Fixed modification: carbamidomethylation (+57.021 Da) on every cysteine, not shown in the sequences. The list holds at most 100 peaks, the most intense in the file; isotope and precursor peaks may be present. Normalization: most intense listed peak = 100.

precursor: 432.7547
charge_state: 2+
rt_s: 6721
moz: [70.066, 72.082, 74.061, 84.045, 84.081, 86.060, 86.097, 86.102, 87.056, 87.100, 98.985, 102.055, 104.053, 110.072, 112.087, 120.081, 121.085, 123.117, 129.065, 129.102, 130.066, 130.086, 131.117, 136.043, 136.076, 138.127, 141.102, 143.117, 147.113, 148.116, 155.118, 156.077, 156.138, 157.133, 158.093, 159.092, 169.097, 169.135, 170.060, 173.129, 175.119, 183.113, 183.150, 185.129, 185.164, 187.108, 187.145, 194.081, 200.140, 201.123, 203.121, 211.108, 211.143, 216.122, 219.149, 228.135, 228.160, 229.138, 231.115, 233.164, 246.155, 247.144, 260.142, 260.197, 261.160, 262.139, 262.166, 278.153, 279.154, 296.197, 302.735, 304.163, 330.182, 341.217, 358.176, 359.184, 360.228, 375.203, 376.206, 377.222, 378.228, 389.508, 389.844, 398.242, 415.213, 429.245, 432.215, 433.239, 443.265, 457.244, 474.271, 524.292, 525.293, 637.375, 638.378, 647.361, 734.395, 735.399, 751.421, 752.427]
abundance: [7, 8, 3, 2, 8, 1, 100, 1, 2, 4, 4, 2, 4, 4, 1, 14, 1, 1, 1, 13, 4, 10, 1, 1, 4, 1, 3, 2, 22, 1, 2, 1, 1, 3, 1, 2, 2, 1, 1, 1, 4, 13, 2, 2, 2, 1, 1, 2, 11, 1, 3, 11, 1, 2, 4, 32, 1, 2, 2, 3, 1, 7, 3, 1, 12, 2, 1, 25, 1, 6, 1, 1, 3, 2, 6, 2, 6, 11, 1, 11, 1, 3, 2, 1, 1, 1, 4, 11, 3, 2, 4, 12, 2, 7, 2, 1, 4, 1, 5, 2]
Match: LNIFVMK
Confidence in the match: firm, 99%
Mods: none
Taxon: Caenorhabditis elegans
Measured neutral mass: 863.495 Da
Order taken from the database: none
Labelled peaks: y1 at 147.11; y2 at 278.15; y3 at 377.22; y4 at 524.29; y5 at 637.38; y6 at 751.42; b2 at 228.14; b3 at 341.22; y1-H2O at 129.10; y1-NH3 at 130.09; y2-H2O at 260.14; y6-NH3 at 734.40; b2-NH3 at 211.11; a2 at 200.14; int. VM-CO at 203.12; int. FV-CO at 219.15; int. VM at 231.12; int. IF-CO at 233.16; int. FV at 247.14; int. IF at 261.16; int. IFV at 360.23; int. NIF at 375.20; int. NIFV at 474.27; immonium V at 72.08; immonium K-NH3 at 84.08; immonium L/I at 86.10; immonium N at 87.06; immonium M at 104.05; immonium F at 120.08; immonium L/I isotope at 87.10; immonium F isotope at 121.09; y1 isotope at 148.12; b2 isotope at 229.14; int. IF isotope at 262.17; y2 isotope at 279.15; int. NIF isotope at 376.21; y3 isotope at 378.23; y4 isotope at 525.29; y5 isotope at 638.38; y6-NH3 isotope at 735.40; y6 isotope at 752.43

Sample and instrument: Species listed for the study: Caenorhabditis elegans and Homo sapiens. Proteolysis was carried out with trypsin. MS2 spectra: HCD, acquired on Q Exactive HF.